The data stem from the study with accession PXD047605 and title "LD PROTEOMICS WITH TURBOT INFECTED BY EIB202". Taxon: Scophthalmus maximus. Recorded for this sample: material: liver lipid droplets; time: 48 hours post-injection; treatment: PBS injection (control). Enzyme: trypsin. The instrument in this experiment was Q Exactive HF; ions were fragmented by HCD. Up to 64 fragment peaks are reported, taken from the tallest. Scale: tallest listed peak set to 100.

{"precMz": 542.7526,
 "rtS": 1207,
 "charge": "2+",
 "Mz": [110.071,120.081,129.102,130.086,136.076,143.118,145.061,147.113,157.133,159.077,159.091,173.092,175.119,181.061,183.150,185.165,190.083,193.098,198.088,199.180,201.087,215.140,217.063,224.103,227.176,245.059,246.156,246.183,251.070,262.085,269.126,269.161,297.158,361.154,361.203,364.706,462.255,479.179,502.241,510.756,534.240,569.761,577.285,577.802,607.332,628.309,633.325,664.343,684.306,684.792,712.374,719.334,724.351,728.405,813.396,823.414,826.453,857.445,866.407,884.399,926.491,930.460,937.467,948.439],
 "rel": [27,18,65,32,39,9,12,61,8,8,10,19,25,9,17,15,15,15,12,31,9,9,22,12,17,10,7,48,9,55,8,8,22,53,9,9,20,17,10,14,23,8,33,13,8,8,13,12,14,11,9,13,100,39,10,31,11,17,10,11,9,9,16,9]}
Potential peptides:
  M(ox)NVFDTDVK (very strong)
PTMs: oxidation on M1; Calculated monoisotopic mass: 1083.4907 Da; Mass error: -0.0 ppm; Backbone bonds with an ion: 8 of 8; Measured neutral mass: 1083.491 Da
Identified fragments:
y1 147.113
y2 246.183
y3 361.203
y4 462.255
y5 577.285
y6 724.351
y7 823.414
y8 937.467
b2 262.085
b3 361.154
y1-H2O 129.102
y1-NH3 130.086
b2-CH4SO 198.088
b2-NH3 245.059
b3-CH4SO 297.158
precursor-CH4SO^2 510.756
precursor-NH3^2 534.240
internal FDTD 479.179
immonium F 120.081